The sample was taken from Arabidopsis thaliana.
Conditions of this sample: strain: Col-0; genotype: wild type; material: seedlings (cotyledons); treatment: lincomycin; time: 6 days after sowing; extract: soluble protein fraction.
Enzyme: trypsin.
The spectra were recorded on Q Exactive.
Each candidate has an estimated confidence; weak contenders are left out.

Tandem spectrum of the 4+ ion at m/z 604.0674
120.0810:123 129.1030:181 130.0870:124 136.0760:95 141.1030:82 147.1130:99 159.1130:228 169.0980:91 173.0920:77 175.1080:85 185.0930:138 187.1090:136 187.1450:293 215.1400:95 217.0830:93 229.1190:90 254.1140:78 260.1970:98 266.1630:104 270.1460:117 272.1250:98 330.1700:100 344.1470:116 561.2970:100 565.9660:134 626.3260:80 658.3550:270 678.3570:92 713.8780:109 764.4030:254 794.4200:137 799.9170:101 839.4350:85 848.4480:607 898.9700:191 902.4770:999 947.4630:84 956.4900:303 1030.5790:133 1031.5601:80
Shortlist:
1. VSTTLDTPATASTHKPFPAEVSR	confident, 99%
Modifications: none
Molecular formula: C105H169N29O36
Calculated mass: 2412.2285 Da
Matched intensity: 77%
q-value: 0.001
Measured neutral mass: 2412.240 Da
Peptide ends: one end was not made by the enzyme
Order not fixed by the main ion series: V1-S2, T3-L5, S12-H14, P16-F17, A19-R23
Peaks accounted for:
ion	m/z
immonium F	120.0810
a2	159.1130
b2-18	169.0980
internal AT	173.0920
b2	187.1090
internal TL-28	187.1450
internal TL	215.1400
internal DT	217.0830
internal LD	229.1190
internal HK	266.1630
b3-18	270.1460
internal TLD	330.1700
y5	561.2970
y16^3	565.9660
y11-17^2	626.3260
y6	658.3550
y12^2	678.3570
y13^2	713.8780
y14^2	764.4030
y15^2	799.9170
y16-18^2	839.4350
y16^2	848.4480
y17^2	898.9700
y8	902.4770
y18^2	956.4900
y9	1030.5790